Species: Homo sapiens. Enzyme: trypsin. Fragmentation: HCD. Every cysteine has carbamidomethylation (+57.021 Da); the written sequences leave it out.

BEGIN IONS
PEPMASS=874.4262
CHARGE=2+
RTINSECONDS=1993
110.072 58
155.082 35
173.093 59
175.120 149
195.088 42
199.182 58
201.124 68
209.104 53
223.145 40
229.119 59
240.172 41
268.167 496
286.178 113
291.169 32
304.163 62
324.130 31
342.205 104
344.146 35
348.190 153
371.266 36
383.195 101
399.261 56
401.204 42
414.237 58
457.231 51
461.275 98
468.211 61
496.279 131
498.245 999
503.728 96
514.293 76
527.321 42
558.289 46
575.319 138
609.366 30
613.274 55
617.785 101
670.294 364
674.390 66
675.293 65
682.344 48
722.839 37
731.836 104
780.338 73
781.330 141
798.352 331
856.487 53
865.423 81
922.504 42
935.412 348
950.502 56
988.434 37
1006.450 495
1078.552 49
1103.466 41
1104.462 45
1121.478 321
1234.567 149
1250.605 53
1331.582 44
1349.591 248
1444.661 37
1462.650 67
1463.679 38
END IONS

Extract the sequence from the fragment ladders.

The neutral mass is 1746.838 Da for the 2+ precursor at m/z 874.4262.

In the y series, reading runs from the C-terminus and begins at water plus a proton (19.018):
y1 175.120: +156.102 = R
y2 304.163: +129.043 = E
y4 498.245: +194.082 = possibly G + H (order not shown)
y5 613.274: +115.029 = tentatively D
y6 670.294: +57.020 = G
y7 798.352: +128.058 = Q
y8 935.412: +137.060 = H
y9 1006.450: +71.038 = A
y10 1121.478: +115.028 = D
y11 1234.567: +113.089 = L/I
y12 1349.591: +115.024 = D
From the last y ion up to MH+: 398.25 = a gap, not read here

From the N-terminus, the b series, with one proton (1.007) as its origin:
b2 173.093: +172.086 = possibly A + T (order not shown)
b3 286.178: +113.085 = L/I
b4 399.261: +113.083 = L/I
b5 514.293: +115.032 = D
b 950.502: +436.209 = a gap, not read here
b 1078.552: +128.050 = Q
b 1250.605: +172.053 = possibly D + G (order not shown)

Combined: <gap 172.086>LLDLDAHQG<gap 115.029><gap 194.082>ER. These steps give only the mass of each gap. Mass does not tell L from I, so L stands for either.

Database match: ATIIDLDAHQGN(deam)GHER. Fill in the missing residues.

172.086: AT, 172.085 by calculation
115.029: N(deam), 115.027 by calculation
194.082: GH, 194.080 by calculation
Peptide mass: 1746.829 Da (calculated).

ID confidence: near certain, 99%
Assignments:
- y1, 175.120
- y2, 304.163
- y4, 498.245
- y5, 613.274
- y6, 670.294
- y7, 798.352
- y8, 935.412
- y8++, 468.211
- y9, 1006.450
- y9++, 503.728
- y10, 1121.478
- y11, 1234.567
- y11++, 617.785
- y12, 1349.591
- y12++, 675.293
- y13++, 731.836
- b2, 173.093
- b3, 286.178
- b4, 399.261
- b5, 514.293
- b9, 950.502
- b10, 1078.552
- b12, 1250.605
- y7-H2O, 780.338
- y7-NH3, 781.330
- y9-H2O, 988.434
- y10-H2O, 1103.466
- y10-NH3, 1104.462
- y12-H2O, 1331.582
- b2-H2O, 155.082
- b3-H2O, 268.167
- b5-H2O, 496.279
- b6-H2O, 609.366
- a4, 371.266
- a9, 922.504
- parent-H2O++, 865.423
- GH internal, 195.088
- ID-CO internal, 201.124
- AH internal, 209.104
- ID internal, 229.119
- DAH internal, 324.130
- IID internal, 342.205
- DLD internal, 344.146
- IDLD internal, 457.231
- imm H, 110.072